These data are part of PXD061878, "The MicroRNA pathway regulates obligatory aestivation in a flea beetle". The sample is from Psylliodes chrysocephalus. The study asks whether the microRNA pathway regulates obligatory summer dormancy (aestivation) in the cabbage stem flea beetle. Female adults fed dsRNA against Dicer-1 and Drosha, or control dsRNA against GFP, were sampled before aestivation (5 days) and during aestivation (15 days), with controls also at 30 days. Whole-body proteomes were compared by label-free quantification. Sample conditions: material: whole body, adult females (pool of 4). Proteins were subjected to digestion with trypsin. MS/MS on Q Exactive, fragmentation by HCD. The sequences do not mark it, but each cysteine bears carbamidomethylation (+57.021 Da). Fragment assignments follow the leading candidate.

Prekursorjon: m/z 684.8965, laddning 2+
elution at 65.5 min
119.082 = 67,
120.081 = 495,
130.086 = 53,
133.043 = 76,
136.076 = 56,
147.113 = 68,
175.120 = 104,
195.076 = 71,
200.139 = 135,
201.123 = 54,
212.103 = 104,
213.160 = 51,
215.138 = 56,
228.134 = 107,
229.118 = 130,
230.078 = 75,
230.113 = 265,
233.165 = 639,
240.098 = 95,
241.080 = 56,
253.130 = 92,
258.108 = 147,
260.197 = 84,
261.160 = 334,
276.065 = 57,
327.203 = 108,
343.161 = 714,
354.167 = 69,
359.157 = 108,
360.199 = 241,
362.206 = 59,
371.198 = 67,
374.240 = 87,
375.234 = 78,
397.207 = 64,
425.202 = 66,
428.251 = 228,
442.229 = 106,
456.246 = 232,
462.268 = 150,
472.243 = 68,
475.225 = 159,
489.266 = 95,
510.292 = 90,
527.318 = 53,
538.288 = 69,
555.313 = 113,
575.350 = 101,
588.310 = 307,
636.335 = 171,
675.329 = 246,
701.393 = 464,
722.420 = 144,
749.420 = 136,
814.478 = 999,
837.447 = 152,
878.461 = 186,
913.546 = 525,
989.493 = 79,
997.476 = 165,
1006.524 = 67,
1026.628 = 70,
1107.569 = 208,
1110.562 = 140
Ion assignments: y1 +R = 175.120, y3 +AN = 360.199, y4 +D = 475.225, y5 +I = 588.310, y6 +I = 701.393, y7 +L = 814.478, y8 +V = 913.546, y9 +L = 1026.628, b2 +LD = 229.118, b3 +N = 343.161, b4 +L = 456.246, b5 +V = 555.313, b5-NH3 = 538.288, a2 = 201.123, a4 = 428.251, a5 = 527.318, int. NLV = 327.203, int. DNLV = 442.229
First choice: LDNLVLIIDANR - confident
Modifications: none | Precursor error: +0.9 ppm | Bonds covered: 9 of 11 | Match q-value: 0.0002 | From protein: transketolase (PSYICH_LOCUS14143, A0A9P0DD90) | Precursor neutral mass: 1367.778 Da | Stretches of unproven order: L1-D2, A10-N11
Probable co-eluting peptide: FLTQEIFDNLK, charge 2, m/z 684.36; its peaks: y1 = 147.113, y2 = 260.197, b2 = 261.160, b3 = 362.206, y3 = 374.240, y4 = 489.266, y5 = 636.335, y6 = 749.420, y7 = 878.461, y8 = 1006.524, y9 = 1107.569